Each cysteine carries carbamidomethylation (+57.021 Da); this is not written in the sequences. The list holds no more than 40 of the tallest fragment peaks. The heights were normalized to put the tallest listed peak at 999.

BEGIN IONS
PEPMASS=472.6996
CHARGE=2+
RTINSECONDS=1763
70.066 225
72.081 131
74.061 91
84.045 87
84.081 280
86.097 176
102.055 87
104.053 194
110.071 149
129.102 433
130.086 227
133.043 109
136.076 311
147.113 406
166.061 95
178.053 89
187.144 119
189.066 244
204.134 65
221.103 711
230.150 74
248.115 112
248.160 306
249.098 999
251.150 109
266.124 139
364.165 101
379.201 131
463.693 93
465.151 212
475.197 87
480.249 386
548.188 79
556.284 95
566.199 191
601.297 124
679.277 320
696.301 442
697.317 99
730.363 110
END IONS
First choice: KCYECGK, tentative, 55%; or another sequence or form, tentative, 45%
Neutral mass: 943.385 Da
Assigned peaks:
| m/z | ion |
|---|---|
| 84.045 | imm E-H2O |
| 84.081 | imm K-NH3 |
| 102.055 | imm E |
| 129.102 | y1-H2O |
| 130.086 | y1-NH3 |
| 133.043 | imm C(cam) |
| 136.076 | imm Y |
| 147.113 | y1 |
| 204.134 | y2 |
| 364.165 | y3 |
| 463.693 | precursor-H2O++ |
| 475.197 | y4-H2O |

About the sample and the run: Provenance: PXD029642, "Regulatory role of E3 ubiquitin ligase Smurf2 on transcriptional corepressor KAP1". Derived from Homo sapiens. The sample: strain: HEK293T; material: cells; genotype: FLAG-KAP1 overexpression. Cleaved with trypsin. MS/MS on Q Exactive, fragmentation by HCD.